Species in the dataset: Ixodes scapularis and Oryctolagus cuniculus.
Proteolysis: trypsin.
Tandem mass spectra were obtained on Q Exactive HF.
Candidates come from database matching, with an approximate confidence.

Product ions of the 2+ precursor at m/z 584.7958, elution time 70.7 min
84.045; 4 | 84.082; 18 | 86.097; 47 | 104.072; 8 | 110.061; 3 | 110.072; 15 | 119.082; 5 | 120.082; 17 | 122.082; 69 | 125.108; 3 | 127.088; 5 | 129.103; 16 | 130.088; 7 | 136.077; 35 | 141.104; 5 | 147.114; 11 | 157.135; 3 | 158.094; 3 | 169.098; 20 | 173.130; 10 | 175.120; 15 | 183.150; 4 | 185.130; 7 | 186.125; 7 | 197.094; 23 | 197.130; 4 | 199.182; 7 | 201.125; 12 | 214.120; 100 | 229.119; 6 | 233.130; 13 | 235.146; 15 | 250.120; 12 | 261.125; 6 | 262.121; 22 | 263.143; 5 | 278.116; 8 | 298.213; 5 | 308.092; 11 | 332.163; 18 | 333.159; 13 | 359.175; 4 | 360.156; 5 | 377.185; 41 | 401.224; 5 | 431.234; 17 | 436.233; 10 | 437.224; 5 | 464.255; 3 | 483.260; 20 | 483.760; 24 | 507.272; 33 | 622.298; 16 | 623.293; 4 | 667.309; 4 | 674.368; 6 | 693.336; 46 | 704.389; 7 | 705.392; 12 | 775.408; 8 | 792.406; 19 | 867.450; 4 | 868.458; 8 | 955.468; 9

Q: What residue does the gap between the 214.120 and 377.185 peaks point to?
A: The separation is 163.065, consistent with tyrosine (Y) at residue mass 163.063.

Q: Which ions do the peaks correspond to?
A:
* 214.120 = b2
* 693.336 = y7
* 377.185 = b3
* 136.077 = Imm-Y
* 507.272 = y5
* 197.094 = b2-NH3
* 262.121 = int. GGF
* 792.406 = y8
* 120.082 = Imm-F
* 622.298 = y6
* 175.120 = y1
* 235.146 = int. YV-CO
* 333.159 = int. AGGF
* 250.120 = int. NY-CO
* 436.233 = y4
* 955.468 = y9
* 278.116 = int. NY
* 186.125 = a2
* 263.143 = int. YV
* 360.156 = b3-NH3
* 359.175 = b3-H2O
* 158.094 = y1-NH3

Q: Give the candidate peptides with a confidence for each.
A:
1. VNYVADAGGFR | firm, 99%

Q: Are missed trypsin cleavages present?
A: No missed cleavages.

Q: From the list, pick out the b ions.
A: b2 and b3.

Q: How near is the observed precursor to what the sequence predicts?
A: Referenced to the computed m/z of 584.7909, the error is +8.4 ppm.

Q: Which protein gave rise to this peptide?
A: Structural constituent of cuticle, putative (IscW_ISCW019771, B7PWT8, Ixodes scapularis), residues 257 to 267; number of other genes with the same peptide: 5.